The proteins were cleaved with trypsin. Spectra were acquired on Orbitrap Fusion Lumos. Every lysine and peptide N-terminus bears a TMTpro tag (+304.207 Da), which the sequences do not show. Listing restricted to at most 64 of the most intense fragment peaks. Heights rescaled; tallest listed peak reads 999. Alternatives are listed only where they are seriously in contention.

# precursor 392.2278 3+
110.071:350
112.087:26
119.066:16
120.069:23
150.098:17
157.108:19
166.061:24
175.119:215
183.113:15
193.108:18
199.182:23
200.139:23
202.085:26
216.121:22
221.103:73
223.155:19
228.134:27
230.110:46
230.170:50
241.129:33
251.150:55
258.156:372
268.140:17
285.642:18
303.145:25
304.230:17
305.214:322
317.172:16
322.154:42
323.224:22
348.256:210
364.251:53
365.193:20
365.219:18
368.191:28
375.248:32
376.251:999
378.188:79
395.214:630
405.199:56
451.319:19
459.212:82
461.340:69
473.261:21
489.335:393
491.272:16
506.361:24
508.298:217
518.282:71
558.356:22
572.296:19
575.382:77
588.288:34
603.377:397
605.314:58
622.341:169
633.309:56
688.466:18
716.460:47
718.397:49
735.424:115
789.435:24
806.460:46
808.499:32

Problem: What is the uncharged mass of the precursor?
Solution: It comes to 1173.662 Da, via (m/z − 1.00728) × 3.

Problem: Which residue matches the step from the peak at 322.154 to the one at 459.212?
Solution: A difference of 137.058 is observed; it matches histidine (H), residue mass 137.059.

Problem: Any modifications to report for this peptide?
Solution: Yes, list oxidation on M6.

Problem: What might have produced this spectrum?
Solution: ALNLHM(ox)R
Est. probability: 0.99

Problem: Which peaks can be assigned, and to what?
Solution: 110.071 = immonium H, 112.087 = immonium R-NH3, 157.108 = y1-H2O, 175.119 = y1, 200.139 = internal LN-CO, 223.155 = internal LH-CO, 228.134 = internal LN, 230.110 = y3²⁺, 251.150 = internal LH, 258.156 = y2-CH4SO, 305.214 = intact tag, 322.154 = y2, 348.256 = a1, 365.193 = internal NLH, 376.251 = b1, 395.214 = y3-CH4SO, 459.212 = y3, 461.340 = a2, 489.335 = b2, 508.298 = y4-CH4SO, 572.296 = y4, 575.382 = a3, 603.377 = b3, 622.341 = y5-CH4SO, 688.466 = a4, 716.460 = b4, 735.424 = y6-CH4SO